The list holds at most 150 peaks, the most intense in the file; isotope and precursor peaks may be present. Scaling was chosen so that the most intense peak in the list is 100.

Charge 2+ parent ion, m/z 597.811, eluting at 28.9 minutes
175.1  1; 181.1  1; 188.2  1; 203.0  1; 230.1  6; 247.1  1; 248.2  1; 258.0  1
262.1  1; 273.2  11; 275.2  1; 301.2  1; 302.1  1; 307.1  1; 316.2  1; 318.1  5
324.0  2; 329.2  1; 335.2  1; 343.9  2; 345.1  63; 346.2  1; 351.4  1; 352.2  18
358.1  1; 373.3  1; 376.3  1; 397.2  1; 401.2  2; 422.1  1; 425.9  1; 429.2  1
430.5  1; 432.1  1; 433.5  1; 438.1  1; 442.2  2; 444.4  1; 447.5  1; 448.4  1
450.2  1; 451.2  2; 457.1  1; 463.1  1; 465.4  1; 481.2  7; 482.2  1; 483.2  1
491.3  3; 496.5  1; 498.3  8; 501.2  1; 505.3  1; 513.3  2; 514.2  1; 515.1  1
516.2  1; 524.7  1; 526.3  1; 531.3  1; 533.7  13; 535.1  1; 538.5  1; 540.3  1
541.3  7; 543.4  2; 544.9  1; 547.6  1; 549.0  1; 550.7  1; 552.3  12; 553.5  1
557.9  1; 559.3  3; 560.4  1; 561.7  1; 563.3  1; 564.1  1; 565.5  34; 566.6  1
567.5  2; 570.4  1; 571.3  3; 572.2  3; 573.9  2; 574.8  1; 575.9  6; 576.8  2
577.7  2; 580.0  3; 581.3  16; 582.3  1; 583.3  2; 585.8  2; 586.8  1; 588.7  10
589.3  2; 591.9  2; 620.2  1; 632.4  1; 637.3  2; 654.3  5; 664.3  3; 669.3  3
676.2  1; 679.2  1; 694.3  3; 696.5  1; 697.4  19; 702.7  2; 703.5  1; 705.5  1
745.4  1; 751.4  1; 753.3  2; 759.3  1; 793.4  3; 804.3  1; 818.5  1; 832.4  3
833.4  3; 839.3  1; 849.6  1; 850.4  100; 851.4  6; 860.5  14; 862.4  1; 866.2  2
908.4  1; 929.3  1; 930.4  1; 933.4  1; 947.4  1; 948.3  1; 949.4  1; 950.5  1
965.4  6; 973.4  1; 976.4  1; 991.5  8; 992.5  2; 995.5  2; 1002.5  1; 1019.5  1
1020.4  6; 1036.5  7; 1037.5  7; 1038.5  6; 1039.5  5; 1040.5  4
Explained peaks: y3 (498.3), y5 (654.3), y7 (850.4), b1 (345.1), b3 (541.3), b5 (697.4), b6 (860.5), b7 (1020.4), y2-17 (318.1), y3-17 (481.2), b4-17 (581.3), a3 (513.3), p-18^2 (588.7), y3-17 M+1 (482.2), b4-17 M+1 (582.3), y7 M+1 (851.4)
Best match: (tmt)-DPVGVYC(cam)R, secure, 99%
Modified residues: a TMT 6/10/11-plex tag on the N-terminus and carbamidomethylation on C7
Chemical formula: C49[13C]4H84N13[15N]O15S
Monoisotopic mass: 1193.6066 Da
Explained intensity: 49%
Cleavages seen: 5 of 7
Protein match: Kinesin-like protein KIF23 (KIF23, Q02241)
Location: 24-31
Observed mass: 1193.607 Da
Order not shown by the fragments: P2-V3, G4-V5

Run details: Sample source (organism): Homo sapiens. Experimental condition: run type: fraction series; strain: Jurkat; material: cells; health: T-cell acute lymphoblastic leukemia cell line; time: 4 hours; tmt channels: vehicle (DMSO) x3, ALV1 1 µM, ALV2 1 µM; fraction: 2. Proteolysis: trypsin. Peptides were fragmented with CID and the spectra were recorded on Orbitrap Fusion Lumos. Fragment masses are of low resolution, good to about 0.5 m/z.